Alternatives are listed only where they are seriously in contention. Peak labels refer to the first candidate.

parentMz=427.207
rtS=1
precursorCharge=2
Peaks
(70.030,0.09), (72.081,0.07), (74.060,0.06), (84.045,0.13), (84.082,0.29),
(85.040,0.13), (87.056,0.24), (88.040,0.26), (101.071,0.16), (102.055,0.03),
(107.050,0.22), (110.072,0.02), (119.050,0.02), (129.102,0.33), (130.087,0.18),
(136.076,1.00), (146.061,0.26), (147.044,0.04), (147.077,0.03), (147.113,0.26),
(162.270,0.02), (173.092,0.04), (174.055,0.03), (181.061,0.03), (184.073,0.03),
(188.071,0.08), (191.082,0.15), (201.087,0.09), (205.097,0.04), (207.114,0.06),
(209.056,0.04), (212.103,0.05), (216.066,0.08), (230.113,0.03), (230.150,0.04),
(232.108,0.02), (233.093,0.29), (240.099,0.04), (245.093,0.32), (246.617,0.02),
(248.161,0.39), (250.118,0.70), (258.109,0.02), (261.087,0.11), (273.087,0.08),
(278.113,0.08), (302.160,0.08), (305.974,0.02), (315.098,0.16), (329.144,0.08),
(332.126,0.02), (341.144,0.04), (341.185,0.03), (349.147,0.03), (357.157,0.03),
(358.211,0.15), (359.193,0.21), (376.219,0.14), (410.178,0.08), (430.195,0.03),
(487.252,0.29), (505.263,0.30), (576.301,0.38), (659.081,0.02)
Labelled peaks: 147.113 y1 | 248.161 y2 | 376.219 y3 | 505.263 y4 | 576.301 y5 | 278.113 b2 | 349.147 b3 | 129.102 y1-H2O | 130.087 y1-NH3 | 230.150 y2-H2O | 358.211 y3-H2O | 359.193 y3-NH3 | 487.252 y4-H2O | 261.087 b2-NH3 | 332.126 b3-NH3 | 87.056 a1 | 250.118 a2 | 173.092 internal-AE-CO | 201.087 internal-AE | 212.103 internal-QT-H2O | 230.113 internal-QT | 240.099 internal-EQ-H2O | 258.109 internal-EQ | 329.144 internal-AEQ | 430.195 internal-AEQT | 74.060 imm T | 84.045 imm E-H2O | 84.082 imm K-NH3 | 101.071 imm Q | 102.055 imm E | 136.076 imm Y
Rank 1: NYAEQTK (98%)
Elemental formula: C36H56N10O14; Monoisotopic mass: 852.3977 Da; Bonds covered: 5 of 6; Residues the ladder does not order: N1-Y2

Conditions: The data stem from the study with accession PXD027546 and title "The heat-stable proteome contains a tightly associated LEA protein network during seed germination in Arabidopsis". The origin of the sample is Arabidopsis thaliana. The study follows Arabidopsis seed germination over 72 hours, from dry seed through 24, 36, 48, 60 and 72 hours after imbibition. It focuses on the heat-stable proteome, including late embryogenesis abundant proteins, alongside primary metabolites. Three biological replicates per time point were used for proteomics. Sample conditions: strain: Col-0; genotype: wild type; extract: heat-stable protein fraction. Proteins were subjected to digestion with trypsin. Fragmentation was carried out by HCD, with Q Exactive HF as the instrument.